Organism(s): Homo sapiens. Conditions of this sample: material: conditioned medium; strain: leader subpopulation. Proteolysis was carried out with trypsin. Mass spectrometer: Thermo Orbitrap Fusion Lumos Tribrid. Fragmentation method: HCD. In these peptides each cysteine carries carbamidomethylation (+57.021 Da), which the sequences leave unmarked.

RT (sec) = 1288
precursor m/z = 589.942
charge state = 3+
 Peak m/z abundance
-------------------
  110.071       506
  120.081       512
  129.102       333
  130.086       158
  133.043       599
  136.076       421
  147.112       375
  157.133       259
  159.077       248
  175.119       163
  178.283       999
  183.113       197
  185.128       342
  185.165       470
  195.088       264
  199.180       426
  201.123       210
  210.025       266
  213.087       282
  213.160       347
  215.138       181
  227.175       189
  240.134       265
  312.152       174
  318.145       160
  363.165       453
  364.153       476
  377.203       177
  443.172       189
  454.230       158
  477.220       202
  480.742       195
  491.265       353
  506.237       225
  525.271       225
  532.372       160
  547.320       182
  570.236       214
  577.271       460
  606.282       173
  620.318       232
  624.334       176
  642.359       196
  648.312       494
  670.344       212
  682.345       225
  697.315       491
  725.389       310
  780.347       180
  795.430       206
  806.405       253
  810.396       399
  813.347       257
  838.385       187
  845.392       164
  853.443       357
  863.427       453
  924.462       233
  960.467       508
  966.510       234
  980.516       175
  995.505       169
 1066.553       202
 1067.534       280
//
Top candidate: GHPDVAACPGSLDCALK
Match probability: 0.99
PTMs: only the fixed ones | Formula: C73H118N22O25S2 | Theoretical neutral mass: 1766.8080 Da | Cleavages seen: 10 of 16 | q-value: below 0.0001 | Protein: Neural proliferation differentiation and control protein 1 (NPDC1, Q9NQX5) | Position in protein: 35-51 | Organism: Homo sapiens | Neutral mass: 1766.804 Da | Order not shown by the fragments: G1-H2, P3-V5, S11-L12, C14-L16
Fragment matches: Imm-H (110.071), y1-18 (129.102), y1-17 (130.086), Imm-C(cam) (133.043), y1 (147.112), b2 (195.088), internal PDV (312.152), internal PDVAA (454.230), y9^2+ (480.742), y4 (491.265), b5 (506.237), b6 (577.271), y5 (606.282), b7 (648.312), y7 (806.405), y8 (863.427), y9 (960.467)